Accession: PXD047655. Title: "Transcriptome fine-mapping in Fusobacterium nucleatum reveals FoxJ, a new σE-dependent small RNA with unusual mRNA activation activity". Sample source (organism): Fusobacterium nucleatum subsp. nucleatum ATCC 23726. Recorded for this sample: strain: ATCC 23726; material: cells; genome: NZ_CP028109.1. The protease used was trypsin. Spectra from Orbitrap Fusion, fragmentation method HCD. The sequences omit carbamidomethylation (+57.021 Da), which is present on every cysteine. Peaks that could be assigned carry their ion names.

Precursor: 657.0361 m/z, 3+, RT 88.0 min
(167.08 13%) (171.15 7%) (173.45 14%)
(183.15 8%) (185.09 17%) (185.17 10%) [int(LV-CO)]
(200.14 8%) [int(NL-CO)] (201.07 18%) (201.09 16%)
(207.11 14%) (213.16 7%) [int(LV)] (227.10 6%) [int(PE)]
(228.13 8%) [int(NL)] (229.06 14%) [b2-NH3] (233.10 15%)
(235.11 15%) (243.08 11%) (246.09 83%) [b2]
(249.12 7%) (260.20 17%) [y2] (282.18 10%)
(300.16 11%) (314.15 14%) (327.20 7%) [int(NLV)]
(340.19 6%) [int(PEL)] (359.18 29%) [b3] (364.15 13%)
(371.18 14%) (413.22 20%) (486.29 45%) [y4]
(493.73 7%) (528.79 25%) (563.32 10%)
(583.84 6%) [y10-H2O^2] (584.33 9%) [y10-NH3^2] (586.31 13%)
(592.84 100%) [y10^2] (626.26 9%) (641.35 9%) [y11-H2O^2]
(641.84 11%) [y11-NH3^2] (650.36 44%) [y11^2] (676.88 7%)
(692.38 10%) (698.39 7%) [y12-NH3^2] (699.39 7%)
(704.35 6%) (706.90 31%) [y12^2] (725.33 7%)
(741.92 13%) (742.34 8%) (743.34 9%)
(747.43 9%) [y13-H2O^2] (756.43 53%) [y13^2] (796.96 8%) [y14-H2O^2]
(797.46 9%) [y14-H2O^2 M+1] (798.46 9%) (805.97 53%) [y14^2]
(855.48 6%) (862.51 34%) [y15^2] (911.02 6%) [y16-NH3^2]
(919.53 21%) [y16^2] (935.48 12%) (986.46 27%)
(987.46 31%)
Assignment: MNLVVLN[Deamidated]GRLTRDPELK - 0.70; else MNIVVLN[Deamidated]GRLTRDPELK - 0.25
Mass alone cannot separate the I and L versions.